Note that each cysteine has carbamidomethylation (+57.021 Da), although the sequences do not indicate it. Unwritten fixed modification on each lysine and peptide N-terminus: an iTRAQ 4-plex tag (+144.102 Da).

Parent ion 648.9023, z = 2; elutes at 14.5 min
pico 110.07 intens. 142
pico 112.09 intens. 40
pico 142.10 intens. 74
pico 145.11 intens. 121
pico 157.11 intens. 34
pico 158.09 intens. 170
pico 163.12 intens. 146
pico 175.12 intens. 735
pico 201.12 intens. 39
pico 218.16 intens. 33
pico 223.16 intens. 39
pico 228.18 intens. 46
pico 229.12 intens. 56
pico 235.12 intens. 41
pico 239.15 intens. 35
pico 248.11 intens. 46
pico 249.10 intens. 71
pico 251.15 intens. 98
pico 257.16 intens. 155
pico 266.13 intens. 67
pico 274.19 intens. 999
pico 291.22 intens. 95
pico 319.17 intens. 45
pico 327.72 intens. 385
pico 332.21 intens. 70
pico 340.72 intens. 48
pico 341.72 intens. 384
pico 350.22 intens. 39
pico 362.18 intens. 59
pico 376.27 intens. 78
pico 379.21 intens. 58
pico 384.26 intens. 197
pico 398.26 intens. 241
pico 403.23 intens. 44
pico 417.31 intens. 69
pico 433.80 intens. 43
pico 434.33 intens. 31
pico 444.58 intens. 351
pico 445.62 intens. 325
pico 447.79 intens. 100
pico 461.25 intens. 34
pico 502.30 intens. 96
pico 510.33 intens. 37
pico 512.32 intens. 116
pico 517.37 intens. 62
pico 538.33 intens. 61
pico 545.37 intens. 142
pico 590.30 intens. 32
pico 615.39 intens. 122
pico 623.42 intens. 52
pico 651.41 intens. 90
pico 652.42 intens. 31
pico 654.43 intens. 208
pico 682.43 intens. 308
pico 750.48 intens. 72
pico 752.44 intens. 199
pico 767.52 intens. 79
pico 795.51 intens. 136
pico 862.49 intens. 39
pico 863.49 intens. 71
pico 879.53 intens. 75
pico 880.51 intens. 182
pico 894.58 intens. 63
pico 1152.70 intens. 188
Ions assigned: {"175.12": "y1+ +R", "274.19": "y2+ +V", "403.23": "y3+ +E", "502.30": "y4+ +V", "615.39": "y5+ +L", "752.44": "y6+ +H", "880.51": "y7+ +Q", "417.31": "b1+ +K", "545.37": "b2+ +Q", "682.43": "b3+ +H", "795.51": "b4+ +L", "398.26": "b4++", "894.58": "b5+ +V", "447.79": "b5++", "512.32": "b6++ +E", "157.11": "y1-H2O+", "158.09": "y1-NH3+", "257.16": "y2-NH3+", "862.49": "y7-H2O+", "517.37": "a2+", "654.43": "a3+", "767.52": "a4+", "201.12": "internal-VE-CO", "223.16": "internal-HL-CO", "229.12": "internal-VE", "251.15": "internal-HL", "266.13": "internal-QH", "350.22": "internal-HLV", "379.21": "internal-QHL", "110.07": "immonium H", "112.09": "immonium R-NH3", "145.11": "tag ion"}
Match: KQHLVEVR
Estimated confidence: confident, 99%
Monoisotopic mass: 1295.7917 Da; Error: -1.3 ppm; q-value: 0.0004; Protein: Cytoplasmic dynein 1 heavy chain 1 (DYNC1H1, Q14204); Location: 3301-3308; Organism: Homo sapiens; Measured neutral mass: 1295.790 Da; Stretches of unproven order: none

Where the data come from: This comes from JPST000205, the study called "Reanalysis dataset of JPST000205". The sample under study is from Homo sapiens. Sample conditions: strain: HCT116; material: cells; health: colorectal cancer; itraq mix: metastatic clone (116, 117) vs non-metastatic parent clone (114, 115). For digestion, trypsin was used. What were the spectra measured on? LTQ Orbitrap Velos.